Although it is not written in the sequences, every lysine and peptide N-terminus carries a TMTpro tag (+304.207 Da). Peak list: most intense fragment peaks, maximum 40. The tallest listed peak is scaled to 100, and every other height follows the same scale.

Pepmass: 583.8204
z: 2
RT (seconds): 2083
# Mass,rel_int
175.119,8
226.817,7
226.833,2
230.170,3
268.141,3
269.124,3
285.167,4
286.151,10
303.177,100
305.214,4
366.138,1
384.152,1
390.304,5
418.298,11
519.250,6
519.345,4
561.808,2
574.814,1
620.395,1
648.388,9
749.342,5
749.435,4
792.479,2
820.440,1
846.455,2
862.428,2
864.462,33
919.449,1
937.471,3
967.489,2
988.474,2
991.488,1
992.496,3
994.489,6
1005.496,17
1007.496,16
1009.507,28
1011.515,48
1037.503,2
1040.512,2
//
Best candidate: LTETDQR
How sure: confident, 99%
Chemical formula: C42[13C]7H84N12[15N]2O18
Mass error: -0.1 ppm
Intensity explained: 56%
Backbone bonds with an ion: 6 of 6
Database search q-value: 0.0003
Observed mass: 1165.626 Da
Residues the ladder does not order: none
Fragment ions: 175.119: y1 | 285.167: y2-H2O | 286.151: y2-NH3 | 303.177: y2 | 305.214: whole tag | 390.304: a1 | 418.298: b1 | 519.250: y4 | 519.345: b2 | 574.814: p-H2O^2+ | 620.395: a3 | 648.388: b3 | 749.342: y6 | 749.435: b4 | 846.455: b5-H2O | 864.462: b5

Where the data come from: Peptides were generated by digestion with trypsin. Instrument = Orbitrap Fusion Lumos.